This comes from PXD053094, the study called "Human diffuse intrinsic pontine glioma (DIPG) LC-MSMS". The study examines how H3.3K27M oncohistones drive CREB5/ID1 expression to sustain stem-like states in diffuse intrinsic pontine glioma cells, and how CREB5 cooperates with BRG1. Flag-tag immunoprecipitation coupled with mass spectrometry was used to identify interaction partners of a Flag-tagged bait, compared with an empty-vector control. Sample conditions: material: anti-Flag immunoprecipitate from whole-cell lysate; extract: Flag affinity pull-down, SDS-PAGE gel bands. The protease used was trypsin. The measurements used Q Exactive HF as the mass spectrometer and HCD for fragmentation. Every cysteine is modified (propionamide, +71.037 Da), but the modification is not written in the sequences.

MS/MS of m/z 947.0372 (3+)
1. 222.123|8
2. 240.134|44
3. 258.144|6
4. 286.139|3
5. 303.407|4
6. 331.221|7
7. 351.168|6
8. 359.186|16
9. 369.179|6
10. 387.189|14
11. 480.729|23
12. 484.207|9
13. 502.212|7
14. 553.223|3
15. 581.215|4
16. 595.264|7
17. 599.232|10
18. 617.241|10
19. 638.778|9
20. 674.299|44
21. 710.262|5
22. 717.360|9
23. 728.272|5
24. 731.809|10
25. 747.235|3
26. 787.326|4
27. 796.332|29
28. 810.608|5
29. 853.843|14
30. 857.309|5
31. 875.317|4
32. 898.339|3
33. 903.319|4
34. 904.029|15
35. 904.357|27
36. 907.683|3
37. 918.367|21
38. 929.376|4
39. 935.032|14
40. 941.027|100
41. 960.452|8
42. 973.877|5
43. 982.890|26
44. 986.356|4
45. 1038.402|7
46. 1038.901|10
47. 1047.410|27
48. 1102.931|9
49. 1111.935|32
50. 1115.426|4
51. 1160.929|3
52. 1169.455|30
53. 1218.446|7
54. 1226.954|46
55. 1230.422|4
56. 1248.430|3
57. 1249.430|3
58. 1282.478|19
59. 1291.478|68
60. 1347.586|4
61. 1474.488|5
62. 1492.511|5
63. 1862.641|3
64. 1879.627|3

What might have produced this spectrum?
EKEDDEEEEDEDASGGDQDQEERR
Assignment confidence: 0.99

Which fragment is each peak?
* 222.123 = y3-NH3++
* 240.134 = b2-H2O
* 258.144 = b2
* 331.221 = y2
* 359.186 = y5++
* 369.179 = b3-H2O
* 387.189 = b3
* 480.729 = y7++
* 484.207 = b4-H2O
* 502.212 = b4
* 595.264 = y10++
* 599.232 = b5-H2O
* 617.241 = b5
* 638.778 = y11++
* 674.299 = y12++
* 717.360 = y5
* 728.272 = b6-H2O
* 731.809 = y13++
* 787.326 = y14-H2O++
* 796.332 = y14++
* 853.843 = y15++
* 857.309 = b7-H2O
* 875.317 = b7
* 918.367 = y16++
* 941.027 = p-H2O+++
* 960.452 = y7
* 973.877 = y17-H2O++
* 982.890 = y17++
* 986.356 = b8-H2O
* 1038.402 = y18-H2O++
* 1038.901 = y18-NH3++
* 1047.410 = y18++
* 1102.931 = y19-H2O++
* 1111.935 = y19++
* 1160.929 = y20-NH3++
* 1169.455 = y20++
* 1218.446 = y21-NH3++
* 1226.954 = y21++
* 1230.422 = b10-H2O
* 1248.430 = b10
* 1249.430 = b10 M+1
* 1282.478 = y22-H2O++
* 1291.478 = y22++
* 1347.586 = y12
* 1474.488 = b12-H2O
* 1492.511 = b12
* 1862.641 = b17-NH3
* 1879.627 = b17